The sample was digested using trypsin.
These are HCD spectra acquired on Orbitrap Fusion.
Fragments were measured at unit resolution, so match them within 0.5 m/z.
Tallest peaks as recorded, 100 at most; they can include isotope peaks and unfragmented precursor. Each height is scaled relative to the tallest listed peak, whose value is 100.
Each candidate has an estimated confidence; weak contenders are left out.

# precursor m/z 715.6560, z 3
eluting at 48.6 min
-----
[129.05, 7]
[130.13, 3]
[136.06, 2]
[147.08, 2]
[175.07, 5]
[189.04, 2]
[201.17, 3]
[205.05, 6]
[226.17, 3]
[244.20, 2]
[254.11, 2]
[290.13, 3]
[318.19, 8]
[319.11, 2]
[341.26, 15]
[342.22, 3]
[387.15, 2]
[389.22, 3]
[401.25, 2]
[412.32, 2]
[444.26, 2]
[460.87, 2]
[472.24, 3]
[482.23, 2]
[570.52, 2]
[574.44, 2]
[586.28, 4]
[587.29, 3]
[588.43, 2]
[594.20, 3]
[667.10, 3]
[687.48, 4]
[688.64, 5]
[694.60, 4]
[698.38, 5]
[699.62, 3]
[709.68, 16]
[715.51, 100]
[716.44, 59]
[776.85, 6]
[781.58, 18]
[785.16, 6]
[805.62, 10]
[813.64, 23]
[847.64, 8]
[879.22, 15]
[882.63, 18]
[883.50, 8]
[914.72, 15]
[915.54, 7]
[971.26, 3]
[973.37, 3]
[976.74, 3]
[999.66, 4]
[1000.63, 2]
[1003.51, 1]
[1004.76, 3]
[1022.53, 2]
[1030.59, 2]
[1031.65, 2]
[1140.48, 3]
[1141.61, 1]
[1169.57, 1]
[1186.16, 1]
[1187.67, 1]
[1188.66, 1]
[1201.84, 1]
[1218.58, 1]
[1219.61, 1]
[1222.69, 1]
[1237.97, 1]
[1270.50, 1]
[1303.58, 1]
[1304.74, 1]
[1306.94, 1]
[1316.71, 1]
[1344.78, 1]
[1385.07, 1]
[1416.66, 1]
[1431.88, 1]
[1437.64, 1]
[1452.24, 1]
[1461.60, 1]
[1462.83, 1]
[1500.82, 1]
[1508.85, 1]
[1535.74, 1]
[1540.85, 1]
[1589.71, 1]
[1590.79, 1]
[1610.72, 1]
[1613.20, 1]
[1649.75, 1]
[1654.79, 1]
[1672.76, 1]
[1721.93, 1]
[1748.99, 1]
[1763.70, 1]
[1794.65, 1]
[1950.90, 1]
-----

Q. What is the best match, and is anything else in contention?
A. M(+15.99)GLAMGGGGGASFDRAIEM(+15.99)ER
Est. probability: 99%
Close rivals: n/a

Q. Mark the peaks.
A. 175.07 y1 | 205.05 b2 | 226.17 y3²⁺ | 290.13 a3 | 318.19 b3 | 389.22 b4 | 482.23 b12²⁺ | 586.28 y17³⁺ | 667.10 y20³⁺ | 709.68 precursor-H2O³⁺ | 785.16 y15²⁺ | 813.64 y16²⁺ | 847.64 b18²⁺ | 879.22 y17²⁺ | 914.72 y18²⁺ | 971.26 y19²⁺ | 999.66 y20²⁺

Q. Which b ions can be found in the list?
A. b2, b3, b4, b12 and b18.

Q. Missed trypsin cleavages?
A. Yes, 1: after R15.

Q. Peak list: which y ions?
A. y1, y3, y15, y16, y17, y18, y19 and y20.